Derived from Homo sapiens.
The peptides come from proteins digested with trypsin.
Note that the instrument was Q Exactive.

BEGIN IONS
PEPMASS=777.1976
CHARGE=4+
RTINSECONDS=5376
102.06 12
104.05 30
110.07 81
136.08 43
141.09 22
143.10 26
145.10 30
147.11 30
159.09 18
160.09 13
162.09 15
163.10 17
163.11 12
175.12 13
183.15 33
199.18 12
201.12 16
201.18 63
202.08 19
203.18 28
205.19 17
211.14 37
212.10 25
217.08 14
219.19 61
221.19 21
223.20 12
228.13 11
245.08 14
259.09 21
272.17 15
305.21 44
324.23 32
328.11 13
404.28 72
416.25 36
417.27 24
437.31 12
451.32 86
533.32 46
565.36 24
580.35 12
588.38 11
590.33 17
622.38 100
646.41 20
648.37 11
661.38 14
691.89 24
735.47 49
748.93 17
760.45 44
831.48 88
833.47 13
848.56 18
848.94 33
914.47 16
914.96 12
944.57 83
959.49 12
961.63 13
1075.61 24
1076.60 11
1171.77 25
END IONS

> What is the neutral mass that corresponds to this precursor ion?
From (m/z − 1.00728) × 4 we get 3104.761 Da.

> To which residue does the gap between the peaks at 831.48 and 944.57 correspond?
The spacing of 113.09 matches leucine or isoleucine (L/I), whose residue mass is 113.08.

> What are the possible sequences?
(+304.21)-VELNALMTDETISNVPILILGNK(+304.21), 99%

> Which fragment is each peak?
622.38 = y3 | 831.48 = b5 | 451.32 = y1 | 944.57 = b6 | 404.28 = b1 | 735.47 = y4 | 533.32 = b2 | 760.45 = b4 | 305.21 = tag ion | 324.23 = internal-PIL | 104.05 = imm M | 1171.77 = y8 | 1075.61 = b7 | 565.36 = y2 | 646.41 = b3 | 961.63 = y6 | 437.31 = internal-PILI | 102.06 = imm E

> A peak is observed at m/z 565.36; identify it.
m/z: 565.36 | Ion: y2 | Description: the last 2 residues (NK), charge 1+

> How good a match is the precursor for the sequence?
We calculate m/z 777.1977, so the error is -0.1 ppm.